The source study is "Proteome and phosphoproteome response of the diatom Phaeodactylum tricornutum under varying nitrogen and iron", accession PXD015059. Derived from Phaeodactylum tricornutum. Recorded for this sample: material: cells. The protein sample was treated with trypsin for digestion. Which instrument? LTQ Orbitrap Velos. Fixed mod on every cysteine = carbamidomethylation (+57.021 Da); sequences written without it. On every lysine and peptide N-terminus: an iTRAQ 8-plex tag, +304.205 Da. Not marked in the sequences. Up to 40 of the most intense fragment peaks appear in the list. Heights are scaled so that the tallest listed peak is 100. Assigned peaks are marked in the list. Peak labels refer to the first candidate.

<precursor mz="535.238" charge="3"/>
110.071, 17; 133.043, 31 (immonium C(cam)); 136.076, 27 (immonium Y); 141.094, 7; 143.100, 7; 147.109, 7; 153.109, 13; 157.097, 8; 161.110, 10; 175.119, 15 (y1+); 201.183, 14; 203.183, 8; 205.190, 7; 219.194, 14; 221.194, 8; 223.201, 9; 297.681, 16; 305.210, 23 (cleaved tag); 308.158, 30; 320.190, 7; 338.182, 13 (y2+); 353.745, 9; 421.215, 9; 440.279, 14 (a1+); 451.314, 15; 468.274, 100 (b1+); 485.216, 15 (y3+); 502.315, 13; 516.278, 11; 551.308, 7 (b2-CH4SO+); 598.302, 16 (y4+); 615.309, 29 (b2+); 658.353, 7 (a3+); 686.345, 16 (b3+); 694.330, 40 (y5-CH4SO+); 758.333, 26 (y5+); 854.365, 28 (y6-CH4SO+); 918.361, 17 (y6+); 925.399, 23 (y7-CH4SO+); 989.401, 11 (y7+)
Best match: YM(+15.99)ACCLM(+15.99)YR (99%)
Modified residues: oxidation on M2 and oxidation on M7
Monoisotopic mass: 1602.6970 Da
Share of listed intensity explained: 66%
From protein: Tubulin alpha chain (Q5G916)
Location: 312-320
Taxon: Phaeodactylum tricornutum
Residues whose order the peaks leave open: none